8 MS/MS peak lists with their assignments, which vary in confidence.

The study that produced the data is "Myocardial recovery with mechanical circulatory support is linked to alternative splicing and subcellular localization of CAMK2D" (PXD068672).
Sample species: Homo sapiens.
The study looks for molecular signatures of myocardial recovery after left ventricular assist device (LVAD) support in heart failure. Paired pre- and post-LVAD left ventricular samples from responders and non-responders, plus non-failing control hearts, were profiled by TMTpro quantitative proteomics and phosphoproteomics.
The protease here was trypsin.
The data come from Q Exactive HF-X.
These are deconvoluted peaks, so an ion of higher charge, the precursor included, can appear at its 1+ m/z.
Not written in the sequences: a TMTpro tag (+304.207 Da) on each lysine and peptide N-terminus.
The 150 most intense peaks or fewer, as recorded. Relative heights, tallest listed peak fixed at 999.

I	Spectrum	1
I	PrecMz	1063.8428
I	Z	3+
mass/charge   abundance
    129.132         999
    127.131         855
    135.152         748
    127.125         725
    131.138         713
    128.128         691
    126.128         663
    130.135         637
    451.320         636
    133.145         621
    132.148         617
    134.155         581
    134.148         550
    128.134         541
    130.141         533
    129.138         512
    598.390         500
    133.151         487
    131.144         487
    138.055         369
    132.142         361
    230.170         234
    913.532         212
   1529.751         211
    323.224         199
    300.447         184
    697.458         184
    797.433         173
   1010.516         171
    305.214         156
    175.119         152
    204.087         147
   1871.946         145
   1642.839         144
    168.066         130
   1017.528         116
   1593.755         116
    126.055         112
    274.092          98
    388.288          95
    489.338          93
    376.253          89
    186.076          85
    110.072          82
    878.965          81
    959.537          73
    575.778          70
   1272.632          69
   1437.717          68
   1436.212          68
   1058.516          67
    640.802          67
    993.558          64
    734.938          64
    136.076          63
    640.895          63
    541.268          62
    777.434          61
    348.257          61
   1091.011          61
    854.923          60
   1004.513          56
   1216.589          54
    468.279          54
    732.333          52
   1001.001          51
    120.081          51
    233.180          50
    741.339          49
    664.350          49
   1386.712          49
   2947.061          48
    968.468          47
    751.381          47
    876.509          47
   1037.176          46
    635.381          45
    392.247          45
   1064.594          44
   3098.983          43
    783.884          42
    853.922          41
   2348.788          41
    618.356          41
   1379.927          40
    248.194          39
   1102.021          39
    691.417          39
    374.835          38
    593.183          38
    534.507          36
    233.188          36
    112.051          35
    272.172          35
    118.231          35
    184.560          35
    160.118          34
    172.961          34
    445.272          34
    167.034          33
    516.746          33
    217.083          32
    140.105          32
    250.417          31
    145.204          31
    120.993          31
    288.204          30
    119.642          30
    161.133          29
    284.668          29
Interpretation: SSRPSM(+15.99)DS(+79.97)EGGSLLLDEDSEVFK (high) / SSRPSM(+15.99)DSEGGS(+79.97)LLLDEDSEVFK (very low)
Modifications: oxidation on M6 and phosphorylation on S8
Explained peaks (first sequence): 129.132 reporter, 127.131 reporter, 135.152 reporter, 127.125 reporter, 131.138 reporter, 128.128 reporter, 126.128 reporter, 130.135 reporter, 451.320 y1, 133.145 reporter, 132.148 reporter, 134.155 reporter, 134.148 reporter, 128.134 reporter, 130.141 reporter, 129.138 reporter, 598.390 y2, 133.151 reporter, 131.144 reporter, 132.142 reporter, 913.532 y5, 697.458 y3, 797.433 y11-H2O 2+, 305.214 intact tag, 1017.528 b7-CH4SO, 1593.755 b13-H3PO4, 575.778 b8-H3PO4 2+, 1272.632 y8, 541.268 b7 2+, 120.081 immonium F, 635.381 b3, 392.247 b1, 853.922 b14-H3PO4 2+, 618.356 b3-NH3

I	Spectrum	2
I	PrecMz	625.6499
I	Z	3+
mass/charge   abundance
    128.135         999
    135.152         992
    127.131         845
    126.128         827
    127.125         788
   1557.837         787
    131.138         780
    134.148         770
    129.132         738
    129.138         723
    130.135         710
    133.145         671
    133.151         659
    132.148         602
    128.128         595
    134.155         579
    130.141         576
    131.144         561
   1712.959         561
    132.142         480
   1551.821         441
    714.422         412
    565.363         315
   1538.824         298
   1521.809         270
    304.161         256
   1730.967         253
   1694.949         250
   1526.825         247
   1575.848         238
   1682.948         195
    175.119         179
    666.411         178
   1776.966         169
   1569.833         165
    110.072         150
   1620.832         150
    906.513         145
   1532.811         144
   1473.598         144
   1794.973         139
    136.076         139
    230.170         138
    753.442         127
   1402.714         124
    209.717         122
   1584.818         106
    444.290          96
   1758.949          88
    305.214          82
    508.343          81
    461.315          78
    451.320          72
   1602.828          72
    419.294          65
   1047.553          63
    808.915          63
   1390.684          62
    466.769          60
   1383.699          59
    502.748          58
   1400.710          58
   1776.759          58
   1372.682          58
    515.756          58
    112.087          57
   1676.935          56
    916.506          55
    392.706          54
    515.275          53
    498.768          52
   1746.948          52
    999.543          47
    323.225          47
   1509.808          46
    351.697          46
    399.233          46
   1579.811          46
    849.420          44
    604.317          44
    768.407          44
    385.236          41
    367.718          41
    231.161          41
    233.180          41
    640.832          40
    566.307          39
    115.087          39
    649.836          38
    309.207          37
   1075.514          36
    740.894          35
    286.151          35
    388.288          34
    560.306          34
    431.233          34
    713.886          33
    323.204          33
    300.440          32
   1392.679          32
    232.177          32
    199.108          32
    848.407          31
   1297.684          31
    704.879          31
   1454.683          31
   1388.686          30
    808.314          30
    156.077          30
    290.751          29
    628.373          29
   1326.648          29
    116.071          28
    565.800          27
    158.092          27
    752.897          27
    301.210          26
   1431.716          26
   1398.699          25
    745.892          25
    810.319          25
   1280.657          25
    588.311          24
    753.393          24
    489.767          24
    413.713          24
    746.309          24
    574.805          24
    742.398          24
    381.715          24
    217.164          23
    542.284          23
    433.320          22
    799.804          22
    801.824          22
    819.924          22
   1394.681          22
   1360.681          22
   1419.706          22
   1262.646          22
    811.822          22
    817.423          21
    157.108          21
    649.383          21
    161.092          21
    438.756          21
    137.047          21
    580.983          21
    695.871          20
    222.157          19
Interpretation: RPSS(+79.97)M(+15.99)YSTGGK (very high)
Modifications: phosphorylation on S4 and oxidation on M5
Explained peaks: 128.135 reporter, 135.152 reporter, 127.131 reporter, 126.128 reporter, 127.125 reporter, 131.138 reporter, 134.148 reporter, 129.132 reporter, 129.138 reporter, 130.135 reporter, 133.145 reporter, 133.151 reporter, 132.148 reporter, 128.128 reporter, 134.155 reporter, 130.141 reporter, 131.144 reporter, 132.142 reporter, 714.422 b4-H3PO4, 565.363 y3, 666.411 y4, 136.076 immonium Y, 753.442 y5, 305.214 intact tag, 508.343 y2, 461.315 b1, 451.320 y1, 112.087 immonium R-NH3, 916.506 y6, 999.543 y7-CH4SO, 604.317 parent-CH4SO 3+, 231.161 b1 2+, 431.233 b5-H3PO4 2+, 323.204 b3 2+, 628.373 b3-NH3, 1326.648 b10-H3PO4, 433.320 a1, 649.383 y4-NH3

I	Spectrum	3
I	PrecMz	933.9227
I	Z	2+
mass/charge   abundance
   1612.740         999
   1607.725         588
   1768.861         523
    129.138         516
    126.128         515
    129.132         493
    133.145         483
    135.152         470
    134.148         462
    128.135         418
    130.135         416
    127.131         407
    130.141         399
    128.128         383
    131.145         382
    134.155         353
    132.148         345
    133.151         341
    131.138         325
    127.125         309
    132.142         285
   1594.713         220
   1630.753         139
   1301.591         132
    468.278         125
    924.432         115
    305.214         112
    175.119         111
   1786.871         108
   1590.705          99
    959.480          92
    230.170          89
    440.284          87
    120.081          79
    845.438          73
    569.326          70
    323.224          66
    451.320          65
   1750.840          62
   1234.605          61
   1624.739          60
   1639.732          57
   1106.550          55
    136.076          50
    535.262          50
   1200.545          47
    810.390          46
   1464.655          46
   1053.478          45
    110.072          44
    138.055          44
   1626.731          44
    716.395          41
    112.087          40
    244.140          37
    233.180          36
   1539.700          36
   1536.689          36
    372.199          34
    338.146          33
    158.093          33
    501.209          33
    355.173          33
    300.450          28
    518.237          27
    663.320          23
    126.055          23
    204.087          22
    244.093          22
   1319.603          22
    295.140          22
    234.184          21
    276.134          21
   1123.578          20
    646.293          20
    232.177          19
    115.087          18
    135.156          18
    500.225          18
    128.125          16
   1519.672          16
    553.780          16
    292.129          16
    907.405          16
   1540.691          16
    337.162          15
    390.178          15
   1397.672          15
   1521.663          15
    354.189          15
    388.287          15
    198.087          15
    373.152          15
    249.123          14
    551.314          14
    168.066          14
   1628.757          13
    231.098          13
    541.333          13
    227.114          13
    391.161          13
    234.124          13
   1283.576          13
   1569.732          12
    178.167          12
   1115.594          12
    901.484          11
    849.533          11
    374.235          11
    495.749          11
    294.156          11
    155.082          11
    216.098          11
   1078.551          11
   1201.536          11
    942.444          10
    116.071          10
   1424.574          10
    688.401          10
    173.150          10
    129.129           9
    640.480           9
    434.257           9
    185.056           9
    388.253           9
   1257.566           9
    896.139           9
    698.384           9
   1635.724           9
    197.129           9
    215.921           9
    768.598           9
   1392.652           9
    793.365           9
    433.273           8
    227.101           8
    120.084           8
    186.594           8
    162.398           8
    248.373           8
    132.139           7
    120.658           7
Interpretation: YTFENFQYQS(+79.97)R (very high)
Modifications: phosphorylation on S10
Explained peaks: 129.138 reporter, 126.128 reporter, 129.132 reporter, 133.145 reporter, 135.152 reporter, 134.148 reporter, 128.135 reporter, 130.135 reporter, 127.131 reporter, 130.141 reporter, 128.128 reporter, 131.145 reporter, 134.155 reporter, 132.148 reporter, 133.151 reporter, 131.138 reporter, 127.125 reporter, 132.142 reporter, 1301.591 y10-H3PO4, 468.278 b1, 924.432 y7-H3PO4, 305.214 intact tag, 175.119 y1, 959.480 b5, 440.284 a1, 120.081 immonium F, 845.438 b4, 569.326 b2, 1234.605 b7, 1106.550 b6, 136.076 immonium Y, 535.262 y4-H3PO4, 1200.545 y9-H3PO4, 810.390 y6-H3PO4, 1053.478 y8-H3PO4, 716.395 b3, 112.087 immonium R-NH3, 244.140 y2-H3PO4, 372.199 y3-H3PO4, 158.093 y1-NH3, 663.320 y5-H3PO4, 135.156 reporter, 128.125 reporter, 390.178 internal NFQ, 1397.672 b8, 373.152 internal FEN-H2O, 551.314 b2-H2O, 541.333 a2, 391.161 internal FEN, 1078.551 a6, 688.401 a3, 129.129 reporter, 698.384 b3-H2O, 132.139 reporter

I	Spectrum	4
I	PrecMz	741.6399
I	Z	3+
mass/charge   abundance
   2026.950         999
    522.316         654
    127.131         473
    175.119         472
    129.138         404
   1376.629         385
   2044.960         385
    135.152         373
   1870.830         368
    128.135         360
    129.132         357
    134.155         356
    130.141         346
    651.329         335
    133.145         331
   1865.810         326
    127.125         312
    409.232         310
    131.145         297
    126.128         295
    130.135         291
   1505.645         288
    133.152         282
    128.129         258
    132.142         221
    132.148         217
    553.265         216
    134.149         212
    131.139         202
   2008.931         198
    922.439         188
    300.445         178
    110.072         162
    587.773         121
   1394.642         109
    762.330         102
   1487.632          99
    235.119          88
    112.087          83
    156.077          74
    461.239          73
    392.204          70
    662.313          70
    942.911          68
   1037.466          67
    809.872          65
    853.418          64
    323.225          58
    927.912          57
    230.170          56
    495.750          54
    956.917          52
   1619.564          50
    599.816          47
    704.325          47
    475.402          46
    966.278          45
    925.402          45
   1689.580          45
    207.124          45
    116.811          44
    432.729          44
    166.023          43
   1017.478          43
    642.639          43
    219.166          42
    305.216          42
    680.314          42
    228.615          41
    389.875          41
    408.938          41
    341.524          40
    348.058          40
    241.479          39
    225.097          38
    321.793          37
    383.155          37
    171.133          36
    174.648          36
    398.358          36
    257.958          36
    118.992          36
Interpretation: GSSDGRGS(+79.97)DS(+79.97)ESDLPHR (high) / GSSDGRGS(+79.97)DSES(+79.97)DLPHR (very low)
Modifications: phosphorylation on S8 and phosphorylation on S10
Explained peaks (first sequence): 522.316 y4, 127.131 reporter, 175.119 y1, 129.138 reporter, 135.152 reporter, 128.135 reporter, 129.132 reporter, 134.155 reporter, 130.141 reporter, 651.329 b4, 133.145 reporter, 127.125 reporter, 409.232 y3, 131.145 reporter, 126.128 reporter, 130.135 reporter, 133.152 reporter, 128.129 reporter, 132.142 reporter, 132.148 reporter, 553.265 b9-H3PO4 2+, 134.149 reporter, 131.139 reporter, 922.439 y8-H3PO4, 110.072 immonium H, 112.087 immonium R-NH3, 461.239 b7 2+, 392.204 y3-NH3, 1037.466 y9-H3PO4, 853.418 y7, 495.750 b8-H3PO4 2+, 432.729 b6 2+, 305.216 intact tag

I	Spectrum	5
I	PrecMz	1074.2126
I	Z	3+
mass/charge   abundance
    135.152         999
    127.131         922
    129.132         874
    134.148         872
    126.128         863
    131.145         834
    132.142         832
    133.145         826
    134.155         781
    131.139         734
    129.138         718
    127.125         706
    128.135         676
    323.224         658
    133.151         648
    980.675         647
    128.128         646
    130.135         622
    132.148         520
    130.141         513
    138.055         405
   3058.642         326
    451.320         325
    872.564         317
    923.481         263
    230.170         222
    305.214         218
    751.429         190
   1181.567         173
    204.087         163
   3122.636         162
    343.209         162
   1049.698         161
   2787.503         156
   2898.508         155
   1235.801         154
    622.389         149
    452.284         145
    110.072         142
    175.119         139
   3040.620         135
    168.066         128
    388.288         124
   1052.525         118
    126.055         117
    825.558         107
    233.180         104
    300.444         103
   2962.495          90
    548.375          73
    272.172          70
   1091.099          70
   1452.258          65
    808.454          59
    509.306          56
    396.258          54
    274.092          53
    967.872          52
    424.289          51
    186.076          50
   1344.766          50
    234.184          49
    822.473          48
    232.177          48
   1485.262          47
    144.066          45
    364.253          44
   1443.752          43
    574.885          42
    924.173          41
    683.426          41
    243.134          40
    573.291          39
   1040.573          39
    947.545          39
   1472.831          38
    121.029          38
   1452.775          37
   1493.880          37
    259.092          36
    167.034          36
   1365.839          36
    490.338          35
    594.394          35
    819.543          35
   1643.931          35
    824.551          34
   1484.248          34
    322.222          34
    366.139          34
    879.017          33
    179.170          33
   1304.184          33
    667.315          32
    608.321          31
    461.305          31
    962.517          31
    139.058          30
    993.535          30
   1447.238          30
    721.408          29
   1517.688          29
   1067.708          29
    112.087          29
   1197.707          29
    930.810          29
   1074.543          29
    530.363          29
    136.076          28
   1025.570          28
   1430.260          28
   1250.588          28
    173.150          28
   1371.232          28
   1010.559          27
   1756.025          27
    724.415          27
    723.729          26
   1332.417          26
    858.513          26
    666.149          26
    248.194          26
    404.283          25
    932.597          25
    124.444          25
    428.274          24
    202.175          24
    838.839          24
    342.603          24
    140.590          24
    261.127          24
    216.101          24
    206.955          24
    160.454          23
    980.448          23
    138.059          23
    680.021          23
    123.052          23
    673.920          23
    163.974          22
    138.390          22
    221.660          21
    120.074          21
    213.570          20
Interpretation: FGLEGDEESTM(+15.99)LEESVS(+79.97)PKK (high) / FGLEGDEESTM(+15.99)LEES(+79.97)VSPKK (very low)
Modifications: oxidation on M11 and phosphorylation on S17
Explained peaks (first sequence): 135.152 reporter, 127.131 reporter, 129.132 reporter, 134.148 reporter, 126.128 reporter, 131.145 reporter, 132.142 reporter, 133.145 reporter, 134.155 reporter, 131.139 reporter, 129.138 reporter, 127.125 reporter, 128.135 reporter, 133.151 reporter, 980.675 y3, 128.128 reporter, 130.135 reporter, 132.148 reporter, 130.141 reporter, 451.320 y1, 923.481 b6, 305.214 intact tag, 751.429 b4, 1181.567 b8, 1049.698 y4-H3PO4, 1235.801 y6-H3PO4, 622.389 b3, 452.284 b1, 1052.525 b7, 808.454 b5, 509.306 b2, 424.289 a1, 574.885 y5-H3PO4 2+, 1493.880 y8-H3PO4, 594.394 a3, 1250.588 b9-H2O

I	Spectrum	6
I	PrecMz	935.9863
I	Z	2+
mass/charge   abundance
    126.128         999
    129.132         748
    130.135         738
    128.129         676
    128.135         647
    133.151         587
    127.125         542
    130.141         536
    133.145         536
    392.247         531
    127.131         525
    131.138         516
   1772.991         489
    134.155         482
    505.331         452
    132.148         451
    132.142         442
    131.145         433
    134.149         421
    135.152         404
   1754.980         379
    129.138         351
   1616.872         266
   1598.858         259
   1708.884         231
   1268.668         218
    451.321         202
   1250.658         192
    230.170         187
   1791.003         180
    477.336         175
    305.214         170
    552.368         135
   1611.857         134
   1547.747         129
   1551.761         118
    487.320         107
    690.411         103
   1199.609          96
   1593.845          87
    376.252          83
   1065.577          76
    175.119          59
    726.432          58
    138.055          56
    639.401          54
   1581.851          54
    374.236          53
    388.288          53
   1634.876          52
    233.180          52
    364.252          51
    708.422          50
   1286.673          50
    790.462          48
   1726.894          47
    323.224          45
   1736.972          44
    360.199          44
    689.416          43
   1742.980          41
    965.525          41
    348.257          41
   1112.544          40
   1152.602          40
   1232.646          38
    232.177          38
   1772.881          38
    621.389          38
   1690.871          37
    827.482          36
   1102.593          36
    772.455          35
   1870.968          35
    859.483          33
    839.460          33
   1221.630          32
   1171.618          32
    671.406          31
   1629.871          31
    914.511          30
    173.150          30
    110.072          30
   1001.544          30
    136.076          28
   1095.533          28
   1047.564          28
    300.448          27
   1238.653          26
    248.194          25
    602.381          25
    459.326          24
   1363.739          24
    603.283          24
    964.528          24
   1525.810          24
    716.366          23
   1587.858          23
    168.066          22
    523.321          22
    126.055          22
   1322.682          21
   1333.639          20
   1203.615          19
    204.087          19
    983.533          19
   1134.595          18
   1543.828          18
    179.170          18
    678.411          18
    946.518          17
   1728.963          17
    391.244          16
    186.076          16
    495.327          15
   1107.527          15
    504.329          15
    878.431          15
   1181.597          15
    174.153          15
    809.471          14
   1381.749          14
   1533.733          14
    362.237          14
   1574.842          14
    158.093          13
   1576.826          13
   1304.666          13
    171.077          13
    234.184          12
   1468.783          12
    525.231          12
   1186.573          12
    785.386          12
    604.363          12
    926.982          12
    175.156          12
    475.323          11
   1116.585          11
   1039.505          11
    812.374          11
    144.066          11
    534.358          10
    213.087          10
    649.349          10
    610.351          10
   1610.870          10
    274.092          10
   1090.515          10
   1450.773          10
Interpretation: SLPS(+79.97)TSSTSSTK (low) / SLPSTS(+79.97)STSSTK (very low) / SLPST(+79.97)SSTSSTK (very low)
Explained peaks (first sequence): 126.128 reporter, 129.132 reporter, 130.135 reporter, 128.129 reporter, 128.135 reporter, 133.151 reporter, 127.125 reporter, 130.141 reporter, 133.145 reporter, 392.247 b1, 127.131 reporter, 131.138 reporter, 134.155 reporter, 505.331 b2, 132.148 reporter, 132.142 reporter, 131.145 reporter, 134.149 reporter, 135.152 reporter, 129.138 reporter, 1268.668 y10-H3PO4, 451.321 y1, 477.336 a2, 305.214 intact tag, 552.368 y2, 487.320 b2-H2O, 726.432 y4, 639.401 y3, 364.252 a1, 708.422 y4-H2O, 621.389 y3-H2O, 827.482 y5, 1102.593 y8, 772.455 b5-H3PO4, 1870.968 parent, 859.483 b6-H3PO4, 1221.630 b10-H3PO4, 1171.618 y9-H3PO4, 671.406 b4-H3PO4, 914.511 y6, 1001.544 y7, 1047.564 b8-H3PO4, 602.381 b3, 1322.682 b11-H3PO4, 983.533 y7-H2O, 1134.595 b9-H3PO4, 946.518 b7-H3PO4, 809.471 y5-H2O, 1381.749 y11-H3PO4, 926.982 parent-H2O 2+, 534.358 y2-H2O

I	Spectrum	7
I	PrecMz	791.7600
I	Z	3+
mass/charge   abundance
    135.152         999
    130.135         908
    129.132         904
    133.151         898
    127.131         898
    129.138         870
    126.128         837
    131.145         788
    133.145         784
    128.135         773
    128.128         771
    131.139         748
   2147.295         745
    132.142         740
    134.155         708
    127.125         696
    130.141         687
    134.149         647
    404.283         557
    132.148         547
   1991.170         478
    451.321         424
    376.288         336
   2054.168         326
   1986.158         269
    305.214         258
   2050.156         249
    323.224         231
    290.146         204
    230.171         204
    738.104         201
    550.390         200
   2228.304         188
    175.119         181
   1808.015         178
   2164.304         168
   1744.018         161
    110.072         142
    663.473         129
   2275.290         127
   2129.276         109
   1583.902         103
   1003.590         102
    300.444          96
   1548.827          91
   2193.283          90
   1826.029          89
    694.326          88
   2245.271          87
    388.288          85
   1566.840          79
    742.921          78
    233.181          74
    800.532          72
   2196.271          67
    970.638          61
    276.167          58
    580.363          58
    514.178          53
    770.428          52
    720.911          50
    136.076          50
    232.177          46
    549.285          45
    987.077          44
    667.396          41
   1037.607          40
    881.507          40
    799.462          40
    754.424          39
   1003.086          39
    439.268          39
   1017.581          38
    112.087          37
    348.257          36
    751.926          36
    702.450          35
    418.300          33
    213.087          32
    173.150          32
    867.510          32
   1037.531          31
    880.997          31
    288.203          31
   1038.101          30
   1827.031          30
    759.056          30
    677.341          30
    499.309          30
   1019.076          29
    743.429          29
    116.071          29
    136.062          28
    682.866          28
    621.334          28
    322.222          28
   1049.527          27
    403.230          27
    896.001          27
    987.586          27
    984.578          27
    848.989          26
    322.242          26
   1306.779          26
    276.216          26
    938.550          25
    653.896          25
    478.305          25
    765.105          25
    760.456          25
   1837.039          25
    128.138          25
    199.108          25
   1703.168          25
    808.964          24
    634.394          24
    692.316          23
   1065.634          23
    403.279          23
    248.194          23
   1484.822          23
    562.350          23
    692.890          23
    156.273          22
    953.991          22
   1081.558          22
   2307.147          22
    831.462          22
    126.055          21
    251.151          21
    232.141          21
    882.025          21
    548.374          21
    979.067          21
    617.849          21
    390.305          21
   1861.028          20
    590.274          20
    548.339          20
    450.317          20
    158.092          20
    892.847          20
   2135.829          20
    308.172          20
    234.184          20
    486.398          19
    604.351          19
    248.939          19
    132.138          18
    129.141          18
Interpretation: VPTM(+15.99)RPSM(+15.99)S(+79.97)GLHLVK (low) / VPT(+79.97)M(+15.99)RPSM(+15.99)SGLHLVK (very low) / VPTM(+15.99)RPS(+79.97)M(+15.99)SGLHLVK (very low)
Explained peaks (first sequence): 135.152 reporter, 130.135 reporter, 129.132 reporter, 133.151 reporter, 127.131 reporter, 129.138 reporter, 126.128 reporter, 131.145 reporter, 133.145 reporter, 128.135 reporter, 128.128 reporter, 131.139 reporter, 132.142 reporter, 134.155 reporter, 127.125 reporter, 130.141 reporter, 134.149 reporter, 404.283 b1, 132.148 reporter, 451.321 y1, 376.288 a1, 305.214 intact tag, 550.390 y2, 110.072 immonium H, 663.473 y3, 800.532 y4, 970.638 y6, 770.428 parent-CH4SO 3+, 112.087 immonium R-NH3, 128.138 reporter, 308.172 internal GLH, 132.138 reporter, 129.141 reporter

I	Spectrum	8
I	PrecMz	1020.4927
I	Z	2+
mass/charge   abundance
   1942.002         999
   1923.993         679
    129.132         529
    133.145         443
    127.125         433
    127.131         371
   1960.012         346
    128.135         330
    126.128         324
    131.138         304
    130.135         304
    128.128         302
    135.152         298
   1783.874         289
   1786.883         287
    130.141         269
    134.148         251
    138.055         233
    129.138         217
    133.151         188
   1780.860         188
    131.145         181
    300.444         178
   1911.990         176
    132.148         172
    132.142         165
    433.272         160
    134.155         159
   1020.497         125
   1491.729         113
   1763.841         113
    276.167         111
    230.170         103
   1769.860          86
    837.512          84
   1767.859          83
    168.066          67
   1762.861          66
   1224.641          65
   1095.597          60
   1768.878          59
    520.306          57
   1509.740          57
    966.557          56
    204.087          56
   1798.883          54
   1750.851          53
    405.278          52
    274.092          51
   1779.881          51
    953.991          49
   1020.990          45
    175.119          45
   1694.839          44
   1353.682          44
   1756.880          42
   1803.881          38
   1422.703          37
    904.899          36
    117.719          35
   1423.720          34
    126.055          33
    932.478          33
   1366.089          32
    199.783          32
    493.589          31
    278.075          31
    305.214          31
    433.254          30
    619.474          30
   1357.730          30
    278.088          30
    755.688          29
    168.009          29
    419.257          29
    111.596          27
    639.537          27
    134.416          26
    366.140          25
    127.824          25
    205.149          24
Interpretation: QSS(+79.97)EEEEKETR (very high)
Modifications: phosphorylation on S3
Explained peaks: 129.132 reporter, 133.145 reporter, 127.125 reporter, 127.131 reporter, 128.135 reporter, 126.128 reporter, 131.138 reporter, 130.135 reporter, 128.128 reporter, 135.152 reporter, 130.141 reporter, 134.148 reporter, 129.138 reporter, 133.151 reporter, 131.145 reporter, 132.148 reporter, 132.142 reporter, 433.272 b1, 134.155 reporter, 1020.497 parent 2+, 276.167 y2, 837.512 y4, 1224.641 y7, 1095.597 y6, 520.306 b2, 1509.740 y10-H3PO4, 966.557 y5, 405.278 a1, 1020.990 parent 2+ M+1, 175.119 y1, 1353.682 y8, 1422.703 y9-H3PO4, 305.214 intact tag